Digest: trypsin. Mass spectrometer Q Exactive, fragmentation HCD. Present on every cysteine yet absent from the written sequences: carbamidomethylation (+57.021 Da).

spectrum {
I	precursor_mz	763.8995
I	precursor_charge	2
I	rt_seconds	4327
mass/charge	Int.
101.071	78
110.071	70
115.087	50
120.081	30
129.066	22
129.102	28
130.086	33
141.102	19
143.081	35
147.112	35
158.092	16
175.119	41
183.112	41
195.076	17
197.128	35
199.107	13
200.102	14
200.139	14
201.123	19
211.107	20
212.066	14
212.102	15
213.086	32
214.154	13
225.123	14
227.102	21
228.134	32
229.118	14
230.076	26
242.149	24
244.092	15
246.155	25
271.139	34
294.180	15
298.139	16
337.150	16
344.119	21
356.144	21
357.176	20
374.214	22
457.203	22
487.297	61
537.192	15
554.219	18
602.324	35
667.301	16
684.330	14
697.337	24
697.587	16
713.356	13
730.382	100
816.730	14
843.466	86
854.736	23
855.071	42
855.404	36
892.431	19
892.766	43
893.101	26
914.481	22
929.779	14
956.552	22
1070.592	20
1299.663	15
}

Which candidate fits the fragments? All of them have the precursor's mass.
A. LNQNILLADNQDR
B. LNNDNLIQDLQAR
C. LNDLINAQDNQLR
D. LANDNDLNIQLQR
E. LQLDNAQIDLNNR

Option B, LNNDNLIQDLQAR. Matched b and y ions by option: 3 for A, 13 for B, 3 for C, 1 for D and 2 for E.

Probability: 99%
Explained peaks: {"immonium Q": 101.071, "y1-NH3": 158.092, "y1": 175.119, "a2": 200.139, "b2-NH3": 211.107, "b2": 228.134, "y2": 246.155, "int NND": 344.119, "int IQD": 357.176, "y3": 374.214, "b4": 457.203, "y4": 487.297, "b5-NH3": 554.219, "y5": 602.324, "b6-NH3": 667.301, "b6": 684.330, "y6-NH3": 713.356, "y6": 730.382, "y7": 843.466, "y8": 956.552, "y9": 1070.592, "y11": 1299.663}